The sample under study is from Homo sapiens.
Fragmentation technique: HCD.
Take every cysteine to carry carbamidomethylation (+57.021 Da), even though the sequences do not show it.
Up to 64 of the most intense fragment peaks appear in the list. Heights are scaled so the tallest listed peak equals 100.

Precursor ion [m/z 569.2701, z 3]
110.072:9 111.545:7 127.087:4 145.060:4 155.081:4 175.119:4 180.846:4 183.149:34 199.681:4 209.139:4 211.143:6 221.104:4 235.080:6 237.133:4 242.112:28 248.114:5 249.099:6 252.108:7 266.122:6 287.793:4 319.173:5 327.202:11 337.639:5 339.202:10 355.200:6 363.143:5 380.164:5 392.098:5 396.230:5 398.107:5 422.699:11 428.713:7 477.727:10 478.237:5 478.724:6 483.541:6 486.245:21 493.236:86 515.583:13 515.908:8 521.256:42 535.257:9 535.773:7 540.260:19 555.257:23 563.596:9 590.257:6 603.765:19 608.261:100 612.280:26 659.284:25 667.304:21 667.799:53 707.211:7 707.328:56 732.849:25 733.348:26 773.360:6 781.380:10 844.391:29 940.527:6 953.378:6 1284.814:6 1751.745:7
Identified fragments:
110.072: imm(H)
127.087: internal GP-CO
145.060: b2
155.081: internal GP
175.119: y1
183.149: internal PL-CO
209.139: internal HV-CO
211.143: internal PL
237.133: internal HV
242.112: b3
252.108: internal NH
266.122: internal HQ
319.173: y3
327.202: a4
339.202: internal PLQ
355.200: b4
422.699: y8++
477.727: y9-H2O++
493.236: y5
521.256: y14+++
540.260: y15+++
555.257: y10++
563.596: precursor-NH3+++
590.257: y6-H2O
603.765: y11-NH3++
608.261: y6
612.280: y11++
667.304: y12-H2O++
667.799: y12-NH3++
707.328: y7
732.849: y13++
733.348: y13++ iso1
781.380: y14++
844.391: y8
Proposed peptides:
1. SGPLQNHQHVDSSSGR (prob. 0.99)
Mods: none | Molecular formula: C68H108N26O26 | Calculated monoisotopic mass: 1704.7928 Da | Bond coverage: 12 of 15 | From protein: AMMECR1-like protein (AMMECR1L, Q6DCA0) | Protein positions: 46-61